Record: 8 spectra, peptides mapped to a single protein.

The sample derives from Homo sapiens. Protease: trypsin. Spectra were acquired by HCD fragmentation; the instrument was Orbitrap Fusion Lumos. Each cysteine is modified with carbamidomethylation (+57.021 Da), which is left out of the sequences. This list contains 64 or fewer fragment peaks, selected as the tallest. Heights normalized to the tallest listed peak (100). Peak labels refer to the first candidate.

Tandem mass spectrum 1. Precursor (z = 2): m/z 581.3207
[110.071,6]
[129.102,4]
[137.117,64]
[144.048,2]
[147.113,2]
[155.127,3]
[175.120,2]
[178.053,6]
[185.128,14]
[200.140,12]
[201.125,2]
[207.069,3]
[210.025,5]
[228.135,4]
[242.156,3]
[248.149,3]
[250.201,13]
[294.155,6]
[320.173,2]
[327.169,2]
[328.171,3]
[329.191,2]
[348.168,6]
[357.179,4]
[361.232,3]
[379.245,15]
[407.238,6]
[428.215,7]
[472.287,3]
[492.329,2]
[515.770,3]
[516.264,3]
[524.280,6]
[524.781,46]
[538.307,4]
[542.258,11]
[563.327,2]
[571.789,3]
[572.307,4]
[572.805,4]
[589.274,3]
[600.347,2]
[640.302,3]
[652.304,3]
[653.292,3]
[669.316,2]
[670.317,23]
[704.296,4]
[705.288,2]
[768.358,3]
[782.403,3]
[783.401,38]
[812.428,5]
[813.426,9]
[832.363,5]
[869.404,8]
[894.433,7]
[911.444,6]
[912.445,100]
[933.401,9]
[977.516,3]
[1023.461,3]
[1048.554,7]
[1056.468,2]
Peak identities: 185.13: y1 +R[Label:13C(6)15N(4)], 357.18: y3 +GD, 428.22: y4 +A, 542.26: y5 +N, 670.32: y6 +Q, 783.40: y7 +L, 912.45: y8 +E, 1048.55: y9 +K[Label:13C(6)15N(2)], 524.78: y9²⁺, 250.20: b2 +IK[Label:13C(6)15N(2)], 379.25: b3 +E, 492.33: b4 +L, 977.52: b9, 652.30: y6-H2O, 653.29: y6-NH3, 894.43: y8-H2O, 516.26: y9-NH3²⁺, 361.23: b3-H2O, 572.81: p-NH3²⁺
Proposed peptide: IK[Label:13C(6)15N(2)]ELQNAGDR[Label:13C(6)15N(4)]
Confidence: high
Other possibilities: none in contention

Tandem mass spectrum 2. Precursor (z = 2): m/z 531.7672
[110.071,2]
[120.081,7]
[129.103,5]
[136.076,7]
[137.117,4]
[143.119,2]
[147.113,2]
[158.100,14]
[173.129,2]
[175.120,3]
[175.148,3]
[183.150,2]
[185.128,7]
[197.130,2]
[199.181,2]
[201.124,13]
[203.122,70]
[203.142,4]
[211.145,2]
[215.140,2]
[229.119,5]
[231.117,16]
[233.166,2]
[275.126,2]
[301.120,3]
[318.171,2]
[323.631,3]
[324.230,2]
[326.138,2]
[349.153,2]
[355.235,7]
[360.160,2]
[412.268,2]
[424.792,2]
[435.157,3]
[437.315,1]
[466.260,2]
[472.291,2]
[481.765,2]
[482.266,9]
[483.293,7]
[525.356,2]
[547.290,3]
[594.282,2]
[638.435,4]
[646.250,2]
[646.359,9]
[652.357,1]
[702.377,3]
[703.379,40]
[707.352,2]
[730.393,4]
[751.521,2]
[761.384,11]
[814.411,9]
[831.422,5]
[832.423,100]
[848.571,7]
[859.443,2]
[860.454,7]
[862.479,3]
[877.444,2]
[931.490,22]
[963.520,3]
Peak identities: 185.13: y1 +R[Label:13C(6)15N(4)], 355.24: y3 +GL, 483.29: y4 +Q, 646.36: y5 +Y, 703.38: y6 +G, 832.42: y7 +E, 931.49: y8 +V, 231.12: b2 +MV, 360.16: b3 +E, 814.41: y7-H2O, 203.12: a2, 201.12: int(VE-CO), 229.12: int(VE), 349.15: int(GYQ), 136.08: Imm-Y
Proposed peptide: MVEGYQGLR[Label:13C(6)15N(4)]
Confidence: high
Other possibilities: none in contention

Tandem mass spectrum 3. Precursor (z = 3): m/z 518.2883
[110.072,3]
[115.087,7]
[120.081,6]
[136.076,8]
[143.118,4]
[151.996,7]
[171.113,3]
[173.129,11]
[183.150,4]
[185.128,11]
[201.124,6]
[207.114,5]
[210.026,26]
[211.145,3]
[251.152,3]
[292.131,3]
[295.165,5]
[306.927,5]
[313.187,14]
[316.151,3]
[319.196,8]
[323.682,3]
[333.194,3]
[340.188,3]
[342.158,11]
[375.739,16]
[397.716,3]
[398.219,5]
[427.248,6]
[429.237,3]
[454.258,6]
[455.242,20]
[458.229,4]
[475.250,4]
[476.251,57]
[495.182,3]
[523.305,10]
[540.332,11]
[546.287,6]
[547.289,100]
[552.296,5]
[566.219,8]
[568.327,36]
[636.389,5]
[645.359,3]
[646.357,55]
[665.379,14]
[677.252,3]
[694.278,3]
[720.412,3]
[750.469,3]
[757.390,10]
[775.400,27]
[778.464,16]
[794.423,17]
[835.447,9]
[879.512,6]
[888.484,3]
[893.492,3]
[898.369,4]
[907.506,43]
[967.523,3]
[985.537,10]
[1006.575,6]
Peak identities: 185.13: y1 +R[Label:13C(6)15N(4)], 313.19: y2 +Q, 476.25: y3 +Y, 547.29: y4 +A, 646.36: y5 +V, 323.68: y5²⁺, 775.40: y6 +E, 888.48: y7 +L, 985.54: y8 +P, 171.11: b2 +LG, 455.24: b4 +FH, 568.33: b5 +L, 665.38: b6 +P, 333.19: b6²⁺, 778.46: b7 +L, 907.51: b8 +E, 454.26: b8²⁺, 1006.58: b9 +V, 757.39: y6-H2O, 967.52: y8-H2O, 143.12: a2, 427.25: a4, 540.33: a5, 750.47: a7, 879.51: a8, 183.15: int(LP-CO), 211.15: int(LP), 251.15: int(HL), 292.13: int(YQ), 340.19: int(PLE), 342.16: int(GFH), 398.22: int(FHL), 110.07: Imm-H, 120.08: Imm-F, 136.08: Imm-Y
Proposed peptide: LGFHLPLEVAYQR[Label:13C(6)15N(4)]
Confidence: high
Other possibilities: none in contention

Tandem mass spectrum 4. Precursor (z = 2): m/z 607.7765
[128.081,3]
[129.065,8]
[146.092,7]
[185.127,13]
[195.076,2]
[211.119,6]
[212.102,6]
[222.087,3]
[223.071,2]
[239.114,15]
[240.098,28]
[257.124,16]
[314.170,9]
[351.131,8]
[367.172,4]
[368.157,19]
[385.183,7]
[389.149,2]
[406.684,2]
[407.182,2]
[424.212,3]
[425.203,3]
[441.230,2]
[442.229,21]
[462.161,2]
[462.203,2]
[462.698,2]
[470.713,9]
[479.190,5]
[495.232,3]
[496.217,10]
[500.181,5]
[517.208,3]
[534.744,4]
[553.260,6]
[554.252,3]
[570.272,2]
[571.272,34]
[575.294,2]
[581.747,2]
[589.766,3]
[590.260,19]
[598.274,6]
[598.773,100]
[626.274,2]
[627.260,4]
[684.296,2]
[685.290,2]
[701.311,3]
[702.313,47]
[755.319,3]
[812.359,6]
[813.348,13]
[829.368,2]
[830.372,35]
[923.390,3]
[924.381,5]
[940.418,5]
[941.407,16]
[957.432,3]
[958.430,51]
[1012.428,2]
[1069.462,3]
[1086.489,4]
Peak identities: 185.13: y1 +R[Label:13C(6)15N(4)], 314.17: y2 +E, 442.23: y3 +Q, 571.27: y4 +E, 702.31: y5 +M, 830.37: y6 +Q, 958.43: y7 +Q, 1086.49: y8 +Q, 257.12: b2 +QQ, 385.18: b3 +Q, 425.20: y3-NH3, 553.26: y4-H2O, 684.30: y5-H2O, 685.29: y5-NH3, 812.36: y6-H2O, 813.35: y6-NH3, 406.68: y6-H2O²⁺, 940.42: y7-H2O, 941.41: y7-NH3, 470.71: y7-H2O²⁺, 1069.46: y8-NH3, 534.74: y8-H2O²⁺, 239.11: b2-H2O, 240.10: b2-NH3, 367.17: b3-H2O, 368.16: b3-NH3, 495.23: b4-H2O, 496.22: b4-NH3, 626.27: b5-H2O, 627.26: b5-NH3, 755.32: b6-H2O, 598.77: p-H2O²⁺, 389.15: int(QME), 517.21: int(QQME), 407.18: y6-H2O²⁺ 13C
Proposed peptide: QQQQMEQER[Label:13C(6)15N(4)]
Confidence: high
Other possibilities: none in contention

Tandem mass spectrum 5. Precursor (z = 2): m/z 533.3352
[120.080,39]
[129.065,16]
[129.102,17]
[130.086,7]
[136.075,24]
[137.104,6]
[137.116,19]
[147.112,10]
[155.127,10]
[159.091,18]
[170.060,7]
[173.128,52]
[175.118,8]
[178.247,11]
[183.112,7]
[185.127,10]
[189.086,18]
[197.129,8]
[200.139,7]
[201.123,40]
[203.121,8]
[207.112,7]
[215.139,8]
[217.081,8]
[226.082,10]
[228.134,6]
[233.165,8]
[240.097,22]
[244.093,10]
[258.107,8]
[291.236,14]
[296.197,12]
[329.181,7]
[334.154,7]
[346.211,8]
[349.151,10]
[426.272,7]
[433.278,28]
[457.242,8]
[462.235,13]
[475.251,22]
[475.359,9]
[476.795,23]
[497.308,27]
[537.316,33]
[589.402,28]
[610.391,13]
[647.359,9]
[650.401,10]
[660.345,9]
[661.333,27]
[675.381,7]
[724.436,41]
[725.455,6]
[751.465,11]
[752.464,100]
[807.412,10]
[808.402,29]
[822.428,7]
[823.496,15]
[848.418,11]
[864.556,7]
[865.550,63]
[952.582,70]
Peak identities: 155.13: y1 +K[Label:13C(6)15N(2)], 291.24: y2 +K[Label:13C(6)15N(2)], 475.36: y4 +AL, 589.40: y5 +N, 752.46: y6 +Y, 865.55: y7 +I, 433.28: y7²⁺, 952.58: y8 +S, 476.80: y8²⁺, 201.12: b2 +LS, 137.12: y1-H2O, 183.11: b2-H2O, 296.20: b3-H2O, 173.13: a2, 185.13: int(AL), 349.15: int(YNA), 462.24: int(IYNA), 136.08: Imm-Y
Proposed peptide: LSIYNALK[Label:13C(6)15N(2)]K[Label:13C(6)15N(2)]
Confidence: high
Other possibilities: none in contention

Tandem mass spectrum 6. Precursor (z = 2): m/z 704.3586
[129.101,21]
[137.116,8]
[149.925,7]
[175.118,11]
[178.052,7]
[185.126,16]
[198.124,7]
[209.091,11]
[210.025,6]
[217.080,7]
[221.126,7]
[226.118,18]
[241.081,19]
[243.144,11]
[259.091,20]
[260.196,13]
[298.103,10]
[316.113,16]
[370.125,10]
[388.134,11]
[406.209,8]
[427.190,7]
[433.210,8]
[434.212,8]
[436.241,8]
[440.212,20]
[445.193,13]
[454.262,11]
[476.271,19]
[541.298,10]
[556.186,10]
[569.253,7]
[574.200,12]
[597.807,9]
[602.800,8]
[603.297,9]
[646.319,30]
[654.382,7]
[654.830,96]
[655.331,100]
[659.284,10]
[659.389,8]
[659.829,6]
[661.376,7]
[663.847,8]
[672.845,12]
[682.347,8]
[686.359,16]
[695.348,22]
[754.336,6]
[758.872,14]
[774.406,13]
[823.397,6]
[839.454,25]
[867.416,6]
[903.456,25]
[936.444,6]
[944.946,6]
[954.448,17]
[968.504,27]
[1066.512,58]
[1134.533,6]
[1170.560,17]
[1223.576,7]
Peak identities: 185.13: y1 +R[Label:13C(6)15N(4)], 454.26: y4 +PAT, 541.30: y5 +S, 654.38: y6 +L, 839.45: y8 +GQ, 968.50: y9 +E, 1170.56: y11 +SD, 440.21: b4, 569.25: b5 +E, 754.34: b7 +GQ, 867.42: b8 +L, 434.21: b8²⁺, 954.45: b9 +S, 1223.58: b12 +PAT, 1066.51: y10-NH3, 659.83: y12-H2O²⁺, 221.13: b2-NH3, 936.44: b9-H2O, 603.30: b12-H2O²⁺, 695.35: p-H2O²⁺
Proposed peptide: AR[Label:13C(6)15N(4)]SDEGQLSPATR[Label:13C(6)15N(4)]
Confidence: high
Other possibilities: none in contention

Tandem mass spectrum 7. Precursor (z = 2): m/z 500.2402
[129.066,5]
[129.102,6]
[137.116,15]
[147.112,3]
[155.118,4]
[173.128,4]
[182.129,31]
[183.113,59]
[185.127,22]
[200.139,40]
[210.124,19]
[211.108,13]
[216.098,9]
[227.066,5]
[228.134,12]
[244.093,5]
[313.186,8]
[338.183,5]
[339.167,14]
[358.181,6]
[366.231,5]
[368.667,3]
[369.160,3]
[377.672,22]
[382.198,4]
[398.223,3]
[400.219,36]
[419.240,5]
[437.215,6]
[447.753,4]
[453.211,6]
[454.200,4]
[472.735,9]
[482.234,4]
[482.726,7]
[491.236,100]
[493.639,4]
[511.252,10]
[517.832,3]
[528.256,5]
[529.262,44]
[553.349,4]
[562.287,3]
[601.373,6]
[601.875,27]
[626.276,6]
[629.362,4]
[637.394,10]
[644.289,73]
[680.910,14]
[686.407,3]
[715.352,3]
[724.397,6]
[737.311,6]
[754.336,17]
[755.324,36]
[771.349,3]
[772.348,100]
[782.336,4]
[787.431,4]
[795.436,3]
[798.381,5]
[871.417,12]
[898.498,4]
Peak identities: 185.13: y1 +R[Label:13C(6)15N(4)], 313.19: y2 +Q, 400.22: y3 +S, 529.26: y4 +E, 644.29: y5 +D, 772.35: y6 +Q, 871.42: y7 +V, 228.13: b2 +QV, 511.25: y4-H2O, 626.28: y5-H2O, 754.34: y6-H2O, 755.32: y6-NH3, 377.67: y6-H2O²⁺, 210.12: b2-H2O, 211.11: b2-NH3, 338.18: b3-H2O, 339.17: b3-NH3, 453.21: b4-H2O, 200.14: a2, 491.24: p-H2O²⁺, 216.10: int(SQ), 244.09: int(QD)
Proposed peptide: QVQDESQR[Label:13C(6)15N(4)]
Confidence: high
Other possibilities: none in contention

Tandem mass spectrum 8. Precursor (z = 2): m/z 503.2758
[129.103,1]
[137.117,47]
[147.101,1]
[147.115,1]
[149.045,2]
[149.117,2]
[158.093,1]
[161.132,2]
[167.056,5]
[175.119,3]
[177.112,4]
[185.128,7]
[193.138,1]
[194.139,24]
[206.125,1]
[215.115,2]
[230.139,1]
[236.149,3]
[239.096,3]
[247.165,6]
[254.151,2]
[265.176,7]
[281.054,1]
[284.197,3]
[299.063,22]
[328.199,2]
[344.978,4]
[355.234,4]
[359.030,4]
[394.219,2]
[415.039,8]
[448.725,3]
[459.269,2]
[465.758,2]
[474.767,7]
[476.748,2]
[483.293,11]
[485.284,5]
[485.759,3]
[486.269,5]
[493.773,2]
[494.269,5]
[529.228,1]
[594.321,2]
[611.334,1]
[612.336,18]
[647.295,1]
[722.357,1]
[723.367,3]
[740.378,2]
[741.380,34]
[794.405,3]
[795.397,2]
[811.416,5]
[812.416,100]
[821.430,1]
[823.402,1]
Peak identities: 185.13: y1 +R[Label:13C(6)15N(4)], 284.20: y2 +V, 355.23: y3 +A, 483.29: y4 +Q, 612.34: y5 +E, 741.38: y6 +E, 812.42: y7 +A, 474.77: y8²⁺ +K[Label:13C(6)15N(2)], 194.14: b2 +GK[Label:13C(6)15N(2)], 265.18: b3 +A, 394.22: b4 +E, 722.36: b7 +EQA, 821.43: b8 +V, 594.32: y5-H2O, 723.37: y6-H2O, 794.41: y7-H2O, 795.40: y7-NH3, 465.76: y8-H2O²⁺, 177.11: b2-NH3, 247.17: b3-H2O, 494.27: p-H2O²⁺
Proposed peptide: GK[Label:13C(6)15N(2)]AEEQAVR[Label:13C(6)15N(4)]
Confidence: high
Other possibilities: none in contention

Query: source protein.
Plectin (PLEC, Q15149).